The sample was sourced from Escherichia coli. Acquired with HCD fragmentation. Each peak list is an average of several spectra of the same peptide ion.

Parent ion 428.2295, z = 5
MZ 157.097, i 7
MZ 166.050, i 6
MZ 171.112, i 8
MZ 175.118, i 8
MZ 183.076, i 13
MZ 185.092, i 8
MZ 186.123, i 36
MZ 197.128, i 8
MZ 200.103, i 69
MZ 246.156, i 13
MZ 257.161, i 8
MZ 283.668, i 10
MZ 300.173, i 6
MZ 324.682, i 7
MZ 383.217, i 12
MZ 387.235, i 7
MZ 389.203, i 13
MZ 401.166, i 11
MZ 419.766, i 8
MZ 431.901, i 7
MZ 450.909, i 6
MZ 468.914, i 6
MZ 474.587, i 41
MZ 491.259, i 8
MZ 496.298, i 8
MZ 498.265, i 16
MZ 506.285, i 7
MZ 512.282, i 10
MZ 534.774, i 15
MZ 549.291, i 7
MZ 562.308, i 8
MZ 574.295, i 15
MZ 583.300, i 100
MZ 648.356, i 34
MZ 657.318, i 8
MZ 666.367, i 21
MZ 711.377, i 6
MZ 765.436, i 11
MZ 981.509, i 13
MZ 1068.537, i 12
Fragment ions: y1 +R 175.118; y2 +A 246.156; y3 +H 383.217; y4 +I 496.298; b2 +AQ 200.103; b5 +VAQ 498.265; b2-NH3 183.076; int AGK 257.161
Putative peptide: AQVAQIAGKPS[Carbamidomethyl]SEVSMIHAR (90%)
Formula: C90H153N29O29S | Calculated monoisotopic mass: 2136.1110 Da | Matched intensity: 24% | Protein: Osmotically-inducible putative lipoprotein OsmE (osmE, P0ADB1) | Position in protein: 46-65